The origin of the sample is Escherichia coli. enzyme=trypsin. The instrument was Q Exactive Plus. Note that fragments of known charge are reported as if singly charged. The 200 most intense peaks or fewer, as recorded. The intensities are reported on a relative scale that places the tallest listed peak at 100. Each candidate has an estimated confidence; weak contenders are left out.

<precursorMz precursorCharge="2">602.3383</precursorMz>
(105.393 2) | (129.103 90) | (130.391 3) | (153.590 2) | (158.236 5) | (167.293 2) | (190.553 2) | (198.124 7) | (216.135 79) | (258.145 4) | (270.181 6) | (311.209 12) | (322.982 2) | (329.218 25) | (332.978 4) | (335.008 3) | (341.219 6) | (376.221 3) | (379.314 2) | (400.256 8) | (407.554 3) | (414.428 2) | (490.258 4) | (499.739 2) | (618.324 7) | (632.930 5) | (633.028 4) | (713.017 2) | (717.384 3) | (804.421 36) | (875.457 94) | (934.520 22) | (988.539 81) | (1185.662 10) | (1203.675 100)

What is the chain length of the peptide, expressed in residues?
11 residues.

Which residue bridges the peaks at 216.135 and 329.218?
The difference is 113.083, which corresponds to leucine or isoleucine (L/I), residue mass 113.084.

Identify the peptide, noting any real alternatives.
SKIASVQNTQK (confidence 0.99)

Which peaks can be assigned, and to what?
y1-H2O+ = 129.103, b2-H2O+ = 198.124, b2+ = 216.135, y2-NH3+ = 258.145, b3-H2O+ = 311.209, b3+ = 329.218, y3+ = 376.221, b4+ = 400.256, y4+ = 490.258, y5+ = 618.324, y6+ = 717.384, y7+ = 804.421, y8+ = 875.457, y9+ = 988.539, precursor+ = 1203.675

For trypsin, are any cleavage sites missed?
Yes, 1; the enzyme did not cut after K2.

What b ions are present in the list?
b2, b3 and b4.